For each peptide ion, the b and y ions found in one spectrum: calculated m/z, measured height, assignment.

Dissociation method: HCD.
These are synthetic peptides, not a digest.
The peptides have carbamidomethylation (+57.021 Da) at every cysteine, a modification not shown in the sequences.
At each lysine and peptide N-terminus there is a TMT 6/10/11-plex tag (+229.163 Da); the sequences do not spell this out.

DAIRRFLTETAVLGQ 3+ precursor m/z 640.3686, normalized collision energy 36
147.076 46 y1+
204.098 54 y2+
317.182 9 y3+
345.197 7 b1+
416.234 1 b2+
421.264 2 b5++
487.287 5 y5+
529.318 2 b3+
666.385 10 b9++
685.419 1 b4+
695.894 2 y12++
716.909 21 b10++
752.436 100 y13++
787.954 60 y14++
801.962 70 b12++
858.504 18 b13++
887.015 18 b14++

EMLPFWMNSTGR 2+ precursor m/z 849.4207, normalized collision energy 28
175.119 10 y1+
232.140 5 y2+
333.188 4 y3+
359.213 51 b1+
420.220 6 y4+
490.253 67 b2+
534.263 6 y5+
548.256 2 y9++
603.337 100 b3+
665.304 8 y6+
700.390 4 b4+
847.459 23 b5+
851.383 8 y7+
998.451 4 y8+
1033.538 9 b6+
1095.504 64 y9+
1164.578 5 b7+
1208.588 13 y10+
1278.621 3 b8+
1339.629 12 y11+
1365.653 2 b9+
1523.722 2 b11+

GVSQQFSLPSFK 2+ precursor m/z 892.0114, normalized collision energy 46
287.192 100 b1+
376.276 43 y1+
386.260 66 b2+
473.292 54 b3+
523.344 25 y2+
601.351 56 b4+
610.376 16 y3+
707.429 57 y4+
729.409 64 b5+
820.513 4 y5+
876.478 24 b6+
907.545 2 y6+
963.510 17 b7+
1076.594 2 b8+

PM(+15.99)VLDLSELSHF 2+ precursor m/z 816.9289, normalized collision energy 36
166.086 2 y1+
303.145 100 y2+
390.177 43 y3+
474.258 7 b2+
503.261 10 y4+
573.327 14 b3+
632.304 3 y5+
686.411 13 b4+
719.336 4 y6+
801.438 44 b5+
832.420 6 y7+
914.522 15 b6+
947.447 2 y8+
1001.554 13 b7+
1060.531 2 y9+
1130.596 31 b8+
1159.599 1 y10+
1243.681 15 b9+
1330.713 15 b10+